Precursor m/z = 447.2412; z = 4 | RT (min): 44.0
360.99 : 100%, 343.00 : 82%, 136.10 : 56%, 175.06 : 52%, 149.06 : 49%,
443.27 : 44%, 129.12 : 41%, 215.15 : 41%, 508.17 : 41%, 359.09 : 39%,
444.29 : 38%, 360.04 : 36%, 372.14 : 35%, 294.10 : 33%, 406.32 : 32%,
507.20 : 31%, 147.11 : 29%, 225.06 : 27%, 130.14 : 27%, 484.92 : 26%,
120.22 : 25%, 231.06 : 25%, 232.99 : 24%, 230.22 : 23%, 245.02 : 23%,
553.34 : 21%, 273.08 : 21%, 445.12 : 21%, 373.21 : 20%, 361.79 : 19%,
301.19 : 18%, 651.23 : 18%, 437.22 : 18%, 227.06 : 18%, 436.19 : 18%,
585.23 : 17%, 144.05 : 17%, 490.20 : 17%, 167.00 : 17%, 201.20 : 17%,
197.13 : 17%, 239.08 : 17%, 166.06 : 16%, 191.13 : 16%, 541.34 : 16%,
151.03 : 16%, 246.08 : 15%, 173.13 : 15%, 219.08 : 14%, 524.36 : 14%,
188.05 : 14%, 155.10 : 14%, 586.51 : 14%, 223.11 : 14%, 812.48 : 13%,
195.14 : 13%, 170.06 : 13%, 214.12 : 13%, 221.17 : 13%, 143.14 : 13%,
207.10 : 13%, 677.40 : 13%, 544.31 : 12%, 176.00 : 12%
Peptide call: MEAFTTHTGIGVPLRR (very high, 98%)
Modifications: none | Chemical formula: C78H128N24O22S | Matched intensity: 10% | Bonds covered: 4 of 15 | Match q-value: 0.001 | From protein: 3-isopropylmalate dehydratase small subunit (leuD, A0QUZ0) | Position in protein: 1-16 | Neutral mass: 1784.936 Da
Ion assignments:
360.99 : 100% = none, 343.00 : 82% = none, 136.10 : 56% = none, 175.06 : 52% = y1, 149.06 : 49% = none,
443.27 : 44% = none, 129.12 : 41% = none, 215.15 : 41% = none, 508.17 : 41% = none, 359.09 : 39% = none,
444.29 : 38% = none, 360.04 : 36% = none, 372.14 : 35% = none, 294.10 : 33% = none, 406.32 : 32% = none,
507.20 : 31% = none, 147.11 : 29% = none, 225.06 : 27% = none, 130.14 : 27% = none, 484.92 : 26% = y9^2,
120.22 : 25% = immonium F, 231.06 : 25% = none, 232.99 : 24% = none, 230.22 : 23% = none, 245.02 : 23% = none,
553.34 : 21% = y10^2, 273.08 : 21% = none, 445.12 : 21% = none, 373.21 : 20% = none, 361.79 : 19% = none,
301.19 : 18% = none, 651.23 : 18% = none, 437.22 : 18% = none, 227.06 : 18% = none, 436.19 : 18% = none,
585.23 : 17% = none, 144.05 : 17% = none, 490.20 : 17% = none, 167.00 : 17% = none, 201.20 : 17% = none,
197.13 : 17% = none, 239.08 : 17% = none, 166.06 : 16% = none, 191.13 : 16% = none, 541.34 : 16% = y4,
151.03 : 16% = none, 246.08 : 15% = none, 173.13 : 15% = none, 219.08 : 14% = none, 524.36 : 14% = y4-NH3,
188.05 : 14% = none, 155.10 : 14% = none, 586.51 : 14% = none, 223.11 : 14% = none, 812.48 : 13% = none,
195.14 : 13% = none, 170.06 : 13% = none, 214.12 : 13% = none, 221.17 : 13% = none, 143.14 : 13% = none,
207.10 : 13% = none, 677.40 : 13% = none, 544.31 : 12% = none, 176.00 : 12% = none

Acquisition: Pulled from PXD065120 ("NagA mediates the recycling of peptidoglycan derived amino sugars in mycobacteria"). The material is from Mycolicibacterium smegmatis. Sample details: material: whole cells; medium: Middlebrook 7H9; time: mid-exponential phase (OD600 0.8); genotype: wild type. Protease used: trypsin. Recorded on Orbitrap Fusion. MS2 resolution: low (0.5 m/z tolerance).